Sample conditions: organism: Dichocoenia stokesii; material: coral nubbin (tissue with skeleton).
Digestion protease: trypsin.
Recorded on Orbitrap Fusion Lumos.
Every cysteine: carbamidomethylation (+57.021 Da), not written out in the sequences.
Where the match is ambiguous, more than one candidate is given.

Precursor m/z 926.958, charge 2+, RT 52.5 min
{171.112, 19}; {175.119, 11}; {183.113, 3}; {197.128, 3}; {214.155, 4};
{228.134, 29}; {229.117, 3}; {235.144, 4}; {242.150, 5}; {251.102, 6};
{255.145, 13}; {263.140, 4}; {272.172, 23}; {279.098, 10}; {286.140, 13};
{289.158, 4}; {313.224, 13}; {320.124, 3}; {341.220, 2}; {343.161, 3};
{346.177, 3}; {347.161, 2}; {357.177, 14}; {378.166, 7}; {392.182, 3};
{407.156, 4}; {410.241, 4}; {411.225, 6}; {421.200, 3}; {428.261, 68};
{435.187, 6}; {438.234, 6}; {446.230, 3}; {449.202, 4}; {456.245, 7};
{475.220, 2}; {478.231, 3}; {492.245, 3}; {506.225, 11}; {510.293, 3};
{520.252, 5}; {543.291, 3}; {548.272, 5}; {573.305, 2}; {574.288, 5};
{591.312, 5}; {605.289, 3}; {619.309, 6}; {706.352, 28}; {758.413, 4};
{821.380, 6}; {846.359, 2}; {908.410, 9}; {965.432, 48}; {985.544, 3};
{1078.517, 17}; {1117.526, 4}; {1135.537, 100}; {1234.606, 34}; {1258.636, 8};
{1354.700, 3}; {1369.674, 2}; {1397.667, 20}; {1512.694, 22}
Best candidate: VAGIDYVGLGSDYDGVPR (almost certain, 99%)
Chemical formula: C82H125N21O28
Calculated monoisotopic mass: 1851.9003 Da
Matched intensity: 84%
Bond coverage: 15 of 17
Peak labels:
- y1, 175.119
- y2, 272.172
- y4, 428.261
- y5, 543.291
- y6, 706.352
- y7, 821.380
- y8, 908.410
- y9, 965.432
- y10, 1078.517
- y11, 1135.537
- y12, 1234.606
- y13, 1397.667
- y14, 1512.694
- b2, 171.112
- b3, 228.134
- b4, 341.220
- b5, 456.245
- b6, 619.309
- y2-NH3, 255.145
- y11-H2O, 1117.526
- b5-H2O, 438.234
- a4, 313.224
- a6, 591.312
- internal VP, 197.128
- internal ID, 229.117
- internal YV-CO, 235.144
- internal AGI, 242.150
- internal DY-CO, 251.102
- internal YV, 263.140
- internal DY, 279.098
- internal GID, 286.140
- internal AGID, 357.177
- internal DYV, 378.166
- internal IDY, 392.182
- internal DYVG, 435.187
- internal GIDY, 449.202